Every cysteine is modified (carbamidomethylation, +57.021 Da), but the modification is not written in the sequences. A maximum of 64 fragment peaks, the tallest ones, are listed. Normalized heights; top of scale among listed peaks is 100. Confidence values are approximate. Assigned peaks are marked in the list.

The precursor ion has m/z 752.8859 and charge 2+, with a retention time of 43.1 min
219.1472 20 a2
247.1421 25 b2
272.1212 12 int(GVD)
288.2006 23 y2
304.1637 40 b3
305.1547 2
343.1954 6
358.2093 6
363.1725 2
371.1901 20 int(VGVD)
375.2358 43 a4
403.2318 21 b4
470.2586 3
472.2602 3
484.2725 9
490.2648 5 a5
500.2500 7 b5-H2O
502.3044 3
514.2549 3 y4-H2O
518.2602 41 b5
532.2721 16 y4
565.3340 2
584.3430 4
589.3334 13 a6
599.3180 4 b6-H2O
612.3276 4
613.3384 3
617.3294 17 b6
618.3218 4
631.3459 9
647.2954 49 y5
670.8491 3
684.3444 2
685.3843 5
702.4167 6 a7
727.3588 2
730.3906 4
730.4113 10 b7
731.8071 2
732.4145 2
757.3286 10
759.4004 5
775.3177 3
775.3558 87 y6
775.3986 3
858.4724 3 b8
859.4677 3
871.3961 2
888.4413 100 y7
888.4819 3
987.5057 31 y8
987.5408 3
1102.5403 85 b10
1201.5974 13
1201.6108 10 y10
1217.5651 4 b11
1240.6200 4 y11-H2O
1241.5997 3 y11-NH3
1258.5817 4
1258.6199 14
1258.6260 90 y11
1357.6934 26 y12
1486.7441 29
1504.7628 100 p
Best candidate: FVGVDVLQDEDLR
Probability: 99%
Lower-ranked matches: none in contention
PTMs: none | Chemical formula: C66H105N17O23 | Precursor mass error: +0.2 ppm | Cleavages seen: 11 of 12 | Termini: one end was not made by the enzyme

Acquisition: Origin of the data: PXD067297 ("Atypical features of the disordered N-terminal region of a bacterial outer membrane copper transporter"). The specimen is from Caulobacter vibrioides NA1000. Experimental condition: strain: NA1000; medium: PYE. Peptides were generated by digestion with trypsin. The instrument used was timsTOF Pro.